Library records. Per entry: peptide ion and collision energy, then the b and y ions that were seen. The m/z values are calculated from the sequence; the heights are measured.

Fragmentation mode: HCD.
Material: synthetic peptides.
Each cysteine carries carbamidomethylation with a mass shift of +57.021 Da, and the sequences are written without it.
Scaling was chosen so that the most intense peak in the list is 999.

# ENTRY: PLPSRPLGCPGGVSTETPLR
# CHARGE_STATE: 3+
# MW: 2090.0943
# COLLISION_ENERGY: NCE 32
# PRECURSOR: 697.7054
m/z | intensité | attribution
175.119 | 14 | y1
211.144 | 142 | b2
385.256 | 18 | y3
486.303 | 55 | y4
551.330 | 11 | b5
557.299 | 50 | y11++
595.311 | 14 | b12++
615.346 | 18 | y5
637.314 | 15 | y12++
688.361 | 12 | b14++
716.394 | 41 | y6
770.893 | 9 | y15++
803.426 | 146 | y7
848.944 | 10 | y16++
892.460 | 27 | y17++
902.494 | 19 | y8
940.986 | 999 | y18++
959.516 | 32 | y9
978.519 | 12 | b9
997.528 | 55 | y19++
1016.537 | 35 | y10
1113.590 | 57 | y11
1189.615 | 12 | b12
1540.779 | 14 | y15

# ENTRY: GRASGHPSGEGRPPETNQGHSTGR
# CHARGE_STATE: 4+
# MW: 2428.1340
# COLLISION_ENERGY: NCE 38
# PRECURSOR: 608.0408
m/z | intensité | attribution
175.119 | 64 | y1
214.130 | 47 | b2
279.143 | 100 | y5++
283.643 | 197 | b6++
307.654 | 31 | y6++
332.170 | 38 | b7++
333.188 | 34 | y3
375.686 | 58 | b8++
404.196 | 31 | b9++
420.220 | 182 | y4
429.220 | 200 | b5
557.279 | 104 | y5
566.279 | 999 | b6
575.279 | 35 | b12++
614.300 | 162 | y6
621.961 | 313 | y18+++
640.803 | 127 | y12++
736.853 | 45 | b15++
739.344 | 29 | y22+++
742.359 | 41 | y7
747.364 | 162 | y14++
787.377 | 46 | b16++
811.885 | 39 | y15++
840.396 | 438 | y16++
844.398 | 35 | b17++
883.912 | 829 | y17++
932.438 | 435 | y18++
936.938 | 88 | b19++
1280.598 | 72 | y12

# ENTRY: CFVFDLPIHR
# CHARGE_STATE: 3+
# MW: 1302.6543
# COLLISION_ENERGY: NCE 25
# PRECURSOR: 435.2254
m/z | intensité | attribution
156.593 | 9 | y2++
175.119 | 99 | y1
213.135 | 5 | y3++
261.661 | 670 | y4++
308.106 | 263 | b2
312.178 | 194 | y2
318.203 | 234 | y5++
375.716 | 33 | y6++
407.175 | 261 | b3
425.262 | 217 | y3
449.251 | 214 | y7++
498.785 | 180 | y8++
522.315 | 999 | y4
554.243 | 50 | b4
565.279 | 1 | b9++
572.319 | 31 | y9++
635.399 | 80 | y5
669.270 | 258 | b5
750.426 | 150 | y6
782.354 | 37 | b6
897.494 | 59 | y7

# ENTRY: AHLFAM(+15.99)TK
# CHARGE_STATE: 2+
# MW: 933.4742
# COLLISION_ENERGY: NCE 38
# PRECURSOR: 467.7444
m/z | intensité | attribution
147.113 | 355 | y1
209.103 | 999 | b2
248.160 | 124 | y2
322.187 | 190 | b3
395.196 | 77 | y3
432.226 | 74 | y7++
466.233 | 102 | y4
540.293 | 64 | b5
613.301 | 61 | y5
726.385 | 91 | y6

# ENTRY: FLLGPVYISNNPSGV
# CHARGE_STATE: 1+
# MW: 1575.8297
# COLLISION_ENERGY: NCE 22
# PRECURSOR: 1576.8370
m/z | intensité | attribution
359.193 | 49 | y4
627.386 | 59 | b6
674.310 | 103 | y7
787.394 | 223 | y8
790.450 | 224 | b7
903.534 | 708 | b8
950.458 | 361 | y9
990.566 | 119 | b9
1104.609 | 213 | b10
1146.579 | 142 | y11
1203.600 | 374 | y12
1218.652 | 999 | b11
1315.704 | 55 | b12
1316.684 | 204 | y13
1402.737 | 87 | b13
1459.758 | 70 | b14

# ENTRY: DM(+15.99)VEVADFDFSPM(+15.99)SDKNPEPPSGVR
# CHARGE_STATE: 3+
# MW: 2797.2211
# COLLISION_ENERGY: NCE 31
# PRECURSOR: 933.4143
m/z | intensité | attribution
175.119 | 90 | y1
263.070 | 999 | b2
306.677 | 47 | y6++
362.138 | 364 | b3
491.181 | 302 | b4
515.294 | 56 | y5
590.249 | 96 | b5
612.346 | 747 | y6
763.867 | 242 | y14++
807.383 | 95 | y15++
838.442 | 360 | y8
880.917 | 73 | y16++
938.431 | 93 | y17++
952.485 | 144 | y9
1011.965 | 77 | y18++
1069.478 | 80 | y19++
1104.997 | 135 | y20++
1219.052 | 73 | y22++
1268.587 | 85 | y23++
1526.727 | 83 | y14

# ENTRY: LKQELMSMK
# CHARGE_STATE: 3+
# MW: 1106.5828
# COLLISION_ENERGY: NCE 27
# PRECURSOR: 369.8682
m/z | intensité | attribution
147.113 | 611 | y1
183.096 | 26 | y3++
242.186 | 138 | b2
248.617 | 44 | y4++
250.147 | 53 | b4++
278.153 | 334 | y2
305.159 | 22 | y5++
306.689 | 45 | b5++
365.185 | 999 | y3
370.245 | 192 | b3
496.226 | 915 | y4
497.757 | 346 | y8++
499.287 | 394 | b4
609.310 | 100 | y5
612.372 | 136 | b5
738.352 | 50 | y6
866.411 | 78 | y7

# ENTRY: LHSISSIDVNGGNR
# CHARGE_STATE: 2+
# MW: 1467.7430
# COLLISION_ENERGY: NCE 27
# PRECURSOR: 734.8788
m/z | intensité | attribution
175.119 | 185 | y1
251.150 | 999 | b2
338.182 | 316 | b3
616.316 | 91 | y6
678.337 | 381 | y13++
731.343 | 154 | y7
844.427 | 91 | y8
853.441 | 92 | b8
931.459 | 195 | y9
1018.491 | 446 | y10
1131.575 | 228 | y11
1218.607 | 977 | y12